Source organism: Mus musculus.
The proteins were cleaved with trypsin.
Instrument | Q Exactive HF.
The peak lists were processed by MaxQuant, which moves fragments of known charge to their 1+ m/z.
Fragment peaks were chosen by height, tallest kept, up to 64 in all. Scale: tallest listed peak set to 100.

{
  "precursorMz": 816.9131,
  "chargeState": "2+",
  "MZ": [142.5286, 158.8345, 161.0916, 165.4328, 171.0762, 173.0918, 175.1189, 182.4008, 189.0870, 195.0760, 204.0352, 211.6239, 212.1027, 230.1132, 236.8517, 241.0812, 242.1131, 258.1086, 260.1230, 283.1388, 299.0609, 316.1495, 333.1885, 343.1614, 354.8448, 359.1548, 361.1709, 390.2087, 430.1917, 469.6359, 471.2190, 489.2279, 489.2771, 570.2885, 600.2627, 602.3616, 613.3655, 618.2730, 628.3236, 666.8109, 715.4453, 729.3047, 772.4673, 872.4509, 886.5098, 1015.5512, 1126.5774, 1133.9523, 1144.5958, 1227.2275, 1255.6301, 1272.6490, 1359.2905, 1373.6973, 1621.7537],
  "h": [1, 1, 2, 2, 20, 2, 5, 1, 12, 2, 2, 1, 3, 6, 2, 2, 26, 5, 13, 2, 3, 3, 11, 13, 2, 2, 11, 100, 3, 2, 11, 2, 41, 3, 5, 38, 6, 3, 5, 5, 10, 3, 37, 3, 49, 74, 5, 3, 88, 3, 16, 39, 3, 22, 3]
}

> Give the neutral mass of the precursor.
Neutral mass = 2 × (m/z − 1.00728) = 1631.812 Da.

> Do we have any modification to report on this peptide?
No, nothing to report.

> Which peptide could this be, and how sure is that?
1. STATQEENGLLVGGTR | 99%

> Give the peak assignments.
161.0916 (a2); 171.0762 (b2-H2O); 173.0918 (internal-TA); 175.1189 (y1); 189.0870 (b2); 212.1027 (internal-TQ-H2O); 230.1132 (internal-TQ); 242.1131 (b3-H2O); 258.1086 (internal-QE); 260.1230 (b3); 333.1885 (y3); 343.1614 (b4-H2O); 359.1548 (internal-TQE); 361.1709 (b4); 390.2087 (y4); 430.1917 (internal-ATQE); 471.2190 (b5-H2O); 489.2279 (b5); 489.2771 (y5); 600.2627 (b6-H2O); 602.3616 (y6); 618.2730 (b6); 715.4453 (y7); 729.3047 (b7-H2O); 772.4673 (y8); 886.5098 (y9); 1015.5512 (y10); 1126.5774 (y11-H2O); 1144.5958 (y11); 1255.6301 (y12-NH3); 1272.6490 (y12); 1373.6973 (y13)

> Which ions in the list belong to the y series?
y1, y3, y4, y5, y6, y7, y8, y9, y10, y11, y12 and y13.